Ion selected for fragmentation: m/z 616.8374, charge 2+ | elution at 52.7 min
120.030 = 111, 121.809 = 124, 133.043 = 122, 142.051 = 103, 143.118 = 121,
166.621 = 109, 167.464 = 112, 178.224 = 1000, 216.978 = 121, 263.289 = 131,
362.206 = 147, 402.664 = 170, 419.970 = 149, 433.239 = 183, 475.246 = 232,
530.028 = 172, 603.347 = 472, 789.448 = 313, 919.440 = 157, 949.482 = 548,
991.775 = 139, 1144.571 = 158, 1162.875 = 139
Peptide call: LGIC[Carbamidomethyl]SVGLAGTGK
Match probability: 90%
PTMs: carbamidomethylation on C4; Calculated mass: 1231.6595 Da; Error: +0.6 ppm; Share of listed intensity explained: 42%; Cleavages seen: 5 of 12; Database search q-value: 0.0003; Taxon: Plasmodium berghei; Measured neutral mass: 1231.660 Da; Residues whose order the peaks leave open: L1-I3, S5-V6, G7-L8, G10-K13
Labelled peaks:
120.030 = 111 = ?, 121.809 = 124 = ?, 133.043 = 122 = Imm-C(cam), 142.051 = 103 = ?, 143.118 = 121 = a2,
166.621 = 109 = ?, 167.464 = 112 = ?, 178.224 = 1000 = ?, 216.978 = 121 = ?, 263.289 = 131 = ?,
362.206 = 147 = y4, 402.664 = 170 = ?, 419.970 = 149 = ?, 433.239 = 183 = y5, 475.246 = 232 = y10++,
530.028 = 172 = ?, 603.347 = 472 = y7, 789.448 = 313 = y9, 919.440 = 157 = ?, 949.482 = 548 = y10,
991.775 = 139 = ?, 1144.571 = 158 = ?, 1162.875 = 139 = ?

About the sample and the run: The sample analysed here came from Plasmodium berghei ANKA. Sample conditions: strain: ANKA. Enzyme used for proteolysis: trypsin. Recorded on Orbitrap Fusion Lumos.